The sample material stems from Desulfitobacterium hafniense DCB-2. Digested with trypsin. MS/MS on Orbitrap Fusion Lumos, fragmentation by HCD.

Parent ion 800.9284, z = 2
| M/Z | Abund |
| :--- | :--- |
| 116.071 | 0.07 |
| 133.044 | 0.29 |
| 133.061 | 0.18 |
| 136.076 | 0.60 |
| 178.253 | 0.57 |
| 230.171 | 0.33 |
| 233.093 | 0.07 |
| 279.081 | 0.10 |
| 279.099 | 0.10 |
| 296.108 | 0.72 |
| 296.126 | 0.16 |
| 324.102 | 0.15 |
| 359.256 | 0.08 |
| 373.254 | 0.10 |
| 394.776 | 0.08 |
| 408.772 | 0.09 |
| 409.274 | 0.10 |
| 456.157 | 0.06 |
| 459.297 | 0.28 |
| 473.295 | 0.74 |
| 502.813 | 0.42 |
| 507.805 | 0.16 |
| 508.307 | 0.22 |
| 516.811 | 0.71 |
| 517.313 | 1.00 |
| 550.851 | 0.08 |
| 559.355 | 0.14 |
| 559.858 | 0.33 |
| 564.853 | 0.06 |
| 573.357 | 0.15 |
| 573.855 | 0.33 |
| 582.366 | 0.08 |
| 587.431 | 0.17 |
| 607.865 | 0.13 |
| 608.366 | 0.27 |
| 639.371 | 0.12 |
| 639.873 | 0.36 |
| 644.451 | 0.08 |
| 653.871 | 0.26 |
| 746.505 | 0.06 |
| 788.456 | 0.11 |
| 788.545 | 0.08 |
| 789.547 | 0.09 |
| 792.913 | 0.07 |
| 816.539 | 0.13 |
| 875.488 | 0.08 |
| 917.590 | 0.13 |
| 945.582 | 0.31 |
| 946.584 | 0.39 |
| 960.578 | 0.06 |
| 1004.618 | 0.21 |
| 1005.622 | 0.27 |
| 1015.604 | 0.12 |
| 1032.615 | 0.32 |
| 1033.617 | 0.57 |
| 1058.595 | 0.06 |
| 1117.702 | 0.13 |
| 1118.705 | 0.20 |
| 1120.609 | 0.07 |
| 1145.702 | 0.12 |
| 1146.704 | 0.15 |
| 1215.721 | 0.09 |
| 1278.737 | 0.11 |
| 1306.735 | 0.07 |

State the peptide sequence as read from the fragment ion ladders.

The precursor is at m/z 800.9284, its charge is 2+, and its neutral mass is 1599.842 Da.

Beginning at water plus a proton (19.018), read the y ions from the C-terminus:
y1 133.061: +114.043 = N
y2 296.126: +163.065 = Y
y3 456.157: +160.031 = C(+57.02)
MH+ - last y ion: 1144.69 = a stretch of undetermined residues

b series (read from the N-terminus; start 1.007, a proton):
b1 587.431: +586.424 = K(+229.16) with the terminal +229.16
b2 644.451: +57.020 = G
b4 816.539: +172.088 = a mass that would fit A + T
b5 945.582: +129.043 = E
b6 1032.615: +87.033 = S
b7 1145.702: +113.087 = L/I
Subtracting water and the last b ion from MH+: 437.14 = a stretch of undetermined residues

Partial sequence: [TMT6plex]-K[TMT6plex]G[172.088 Da]ESLC[Carbamidomethyl]YN. Each L may be isoleucine.

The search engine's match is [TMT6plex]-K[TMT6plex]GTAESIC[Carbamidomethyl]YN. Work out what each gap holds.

TA accounts for the 172.088 gap (calc. 172.085).
Whole peptide: calculated 1599.833 Da, measured 1599.842.

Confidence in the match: high, 99%
Assignments: {"b5++": 473.30, "b6++": 516.81, "imm(Y)": 136.08, "cleaved tag": 230.17, "b6": 1032.62, "b5": 945.58, "imm(C(cam))": 133.04, "a6": 1004.62, "y1": 133.06, "b1": 587.43, "b6-H2O++": 507.81, "y2": 296.13, "b7++": 573.36, "b7 13C": 1146.70, "a7": 1117.70, "a5": 917.59, "b4": 816.54, "b7": 1145.70, "y2-NH3": 279.10, "b2": 644.45, "a4": 788.55, "y3": 456.16}